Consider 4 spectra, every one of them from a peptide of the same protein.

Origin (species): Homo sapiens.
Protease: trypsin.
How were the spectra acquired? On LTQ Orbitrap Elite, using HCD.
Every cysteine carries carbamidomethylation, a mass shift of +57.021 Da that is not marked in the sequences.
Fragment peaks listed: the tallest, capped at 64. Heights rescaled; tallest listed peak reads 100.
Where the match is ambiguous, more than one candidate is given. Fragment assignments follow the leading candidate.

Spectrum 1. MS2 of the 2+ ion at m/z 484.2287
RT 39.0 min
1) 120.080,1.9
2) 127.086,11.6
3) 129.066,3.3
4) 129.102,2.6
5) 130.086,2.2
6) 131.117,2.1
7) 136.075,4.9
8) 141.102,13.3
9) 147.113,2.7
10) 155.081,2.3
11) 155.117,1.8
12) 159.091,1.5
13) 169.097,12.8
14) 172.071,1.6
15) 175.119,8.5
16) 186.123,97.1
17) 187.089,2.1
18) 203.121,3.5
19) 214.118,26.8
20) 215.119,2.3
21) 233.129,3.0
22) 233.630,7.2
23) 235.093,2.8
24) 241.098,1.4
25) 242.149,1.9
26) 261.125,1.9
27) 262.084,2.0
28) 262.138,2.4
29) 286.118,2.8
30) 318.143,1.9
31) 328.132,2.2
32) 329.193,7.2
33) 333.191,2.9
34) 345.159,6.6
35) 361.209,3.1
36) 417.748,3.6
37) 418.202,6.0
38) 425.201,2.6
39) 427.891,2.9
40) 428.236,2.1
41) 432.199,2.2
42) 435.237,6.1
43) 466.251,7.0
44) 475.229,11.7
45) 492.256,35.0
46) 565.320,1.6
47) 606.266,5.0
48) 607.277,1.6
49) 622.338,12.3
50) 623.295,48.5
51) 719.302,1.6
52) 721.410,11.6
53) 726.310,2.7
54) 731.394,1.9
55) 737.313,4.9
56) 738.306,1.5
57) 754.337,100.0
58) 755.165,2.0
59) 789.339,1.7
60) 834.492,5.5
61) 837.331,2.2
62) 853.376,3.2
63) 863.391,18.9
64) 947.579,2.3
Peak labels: int GP-CO (127.09), immonium Y (136.08), int GP (155.08), y1 (175.12), a2 (186.12), b2 (214.12), int PY-CO (233.13), int PY (261.13), int GPY (318.14), b3-NH3 (328.13), b3 (345.16), y3 (435.24), y4 (492.26), y5-NH3 (606.27), y5 (623.30), y6-NH3 (737.31), y6 (754.34)
Best hit: NVMMGPYR (firm)

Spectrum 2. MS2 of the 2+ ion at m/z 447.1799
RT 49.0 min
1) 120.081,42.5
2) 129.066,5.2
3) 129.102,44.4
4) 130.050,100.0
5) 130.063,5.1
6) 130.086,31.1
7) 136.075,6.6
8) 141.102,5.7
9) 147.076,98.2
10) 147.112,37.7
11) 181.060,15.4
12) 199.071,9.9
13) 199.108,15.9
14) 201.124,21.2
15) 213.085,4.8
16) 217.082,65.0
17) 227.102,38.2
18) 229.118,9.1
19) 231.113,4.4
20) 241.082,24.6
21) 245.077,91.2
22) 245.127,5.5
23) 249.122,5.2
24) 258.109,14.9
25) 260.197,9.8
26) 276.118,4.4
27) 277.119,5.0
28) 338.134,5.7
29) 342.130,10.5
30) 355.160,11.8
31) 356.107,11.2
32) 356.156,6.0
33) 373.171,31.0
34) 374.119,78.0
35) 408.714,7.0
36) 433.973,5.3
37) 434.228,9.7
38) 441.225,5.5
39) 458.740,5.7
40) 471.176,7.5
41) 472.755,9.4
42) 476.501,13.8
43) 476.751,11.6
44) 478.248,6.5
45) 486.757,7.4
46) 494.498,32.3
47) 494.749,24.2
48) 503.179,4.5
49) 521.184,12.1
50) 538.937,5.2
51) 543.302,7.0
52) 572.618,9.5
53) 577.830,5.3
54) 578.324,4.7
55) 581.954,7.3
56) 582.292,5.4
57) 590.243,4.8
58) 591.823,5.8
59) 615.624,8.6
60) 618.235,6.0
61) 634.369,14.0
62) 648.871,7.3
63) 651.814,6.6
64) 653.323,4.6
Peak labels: immonium F (120.08), y1-H2O (129.07), y1-NH3 (130.05), y1 (147.08), int PE-CO (199.11), a2 (217.08), int PE (227.10), b2 (245.08), int FP (245.13), int EF-CO (249.12), y2-H2O (258.11), y2 (276.12), int EF (277.12), y3-H2O (355.16), b3-H2O (356.11), y3 (373.17), b3 (374.12), b4-H2O (503.18), b4 (521.18), a5 (590.24), b5 (618.24)
Best hit: DEEFPEQ (good)

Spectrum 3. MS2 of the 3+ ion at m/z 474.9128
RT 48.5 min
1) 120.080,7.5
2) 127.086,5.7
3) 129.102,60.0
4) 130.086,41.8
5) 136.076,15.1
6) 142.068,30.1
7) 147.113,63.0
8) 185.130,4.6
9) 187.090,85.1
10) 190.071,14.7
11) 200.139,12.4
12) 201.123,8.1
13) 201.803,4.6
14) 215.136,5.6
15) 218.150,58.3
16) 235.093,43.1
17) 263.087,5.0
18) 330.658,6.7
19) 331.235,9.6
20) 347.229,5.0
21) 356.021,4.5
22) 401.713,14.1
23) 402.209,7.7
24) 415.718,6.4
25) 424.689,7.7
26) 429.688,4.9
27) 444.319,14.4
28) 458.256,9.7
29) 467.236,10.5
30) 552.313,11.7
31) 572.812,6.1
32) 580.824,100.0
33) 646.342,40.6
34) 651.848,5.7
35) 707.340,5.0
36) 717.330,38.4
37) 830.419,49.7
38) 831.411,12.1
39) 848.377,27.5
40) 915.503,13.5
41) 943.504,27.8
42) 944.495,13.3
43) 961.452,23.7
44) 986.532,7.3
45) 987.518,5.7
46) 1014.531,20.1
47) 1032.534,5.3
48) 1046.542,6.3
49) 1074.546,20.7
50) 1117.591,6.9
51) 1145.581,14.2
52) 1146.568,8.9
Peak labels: y1-H2O (129.10), y1-NH3 (130.09), immonium Y (136.08), y1 (147.11), y2-H2O (200.14), y2-NH3 (201.12), y2 (218.15), a2 (235.09), b2 (263.09), y3 (331.24), y4 (444.32), y9++ (552.31), y10++ (580.82), y11++ (646.34)
Best hit: MMGPYRQDLLAK (firm)

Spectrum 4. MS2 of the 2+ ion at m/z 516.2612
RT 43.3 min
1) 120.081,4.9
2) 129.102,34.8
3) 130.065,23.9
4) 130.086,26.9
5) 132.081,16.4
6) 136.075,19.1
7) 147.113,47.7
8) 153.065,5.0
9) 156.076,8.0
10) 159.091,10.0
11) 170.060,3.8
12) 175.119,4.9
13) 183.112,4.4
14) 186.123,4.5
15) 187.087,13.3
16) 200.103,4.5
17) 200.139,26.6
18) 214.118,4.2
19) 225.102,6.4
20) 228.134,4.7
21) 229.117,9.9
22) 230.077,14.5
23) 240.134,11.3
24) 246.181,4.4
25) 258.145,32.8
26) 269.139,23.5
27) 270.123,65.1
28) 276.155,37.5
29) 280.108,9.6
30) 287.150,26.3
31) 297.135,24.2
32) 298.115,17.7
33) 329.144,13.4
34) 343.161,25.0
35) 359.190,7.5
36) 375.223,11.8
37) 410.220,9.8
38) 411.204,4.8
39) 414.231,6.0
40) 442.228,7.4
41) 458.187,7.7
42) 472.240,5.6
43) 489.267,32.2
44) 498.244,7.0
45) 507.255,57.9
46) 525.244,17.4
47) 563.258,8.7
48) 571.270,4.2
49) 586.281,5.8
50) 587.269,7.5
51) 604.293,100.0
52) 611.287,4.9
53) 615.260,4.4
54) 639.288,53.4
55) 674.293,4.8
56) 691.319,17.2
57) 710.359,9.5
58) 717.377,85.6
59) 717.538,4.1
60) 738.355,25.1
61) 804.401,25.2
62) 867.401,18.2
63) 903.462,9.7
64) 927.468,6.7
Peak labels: y1-H2O (129.10), y1-NH3 (130.09), y1 (147.11), immonium W (159.09), int NV-CO (186.12), int NV (214.12), int ID (229.12), int DN (230.08), y2-H2O (258.15), y2 (276.16), a2 (287.15), b2-H2O (297.14), b2-NH3 (298.12), int DNV (329.14), int IDN (343.16), y6++ (359.19), y3 (375.22), b3-H2O (410.22), b3-NH3 (411.20), int IDNV (442.23), int DNVE (458.19), y4-NH3 (472.24), y4 (489.27), p-H2O++ (507.26), b4-H2O (525.24), y5-H2O (586.28), y5-NH3 (587.27), y5 (604.29), b5-H2O (639.29), y6 (717.38), b6-H2O (738.36), b7-H2O (867.40), y7 (903.46)
Best hit: QWIDNVEK (firm)

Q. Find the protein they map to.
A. Vinculin (VCL, P18206).

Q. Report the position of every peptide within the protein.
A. NVMMGPYR (531-538), MMGPYRQDLLAK (533-544), QWIDNVEK (701-708), DEEFPEQ (882-888).

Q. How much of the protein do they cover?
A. The sequence coverage is 29 of 1134 residues, equal to 3%.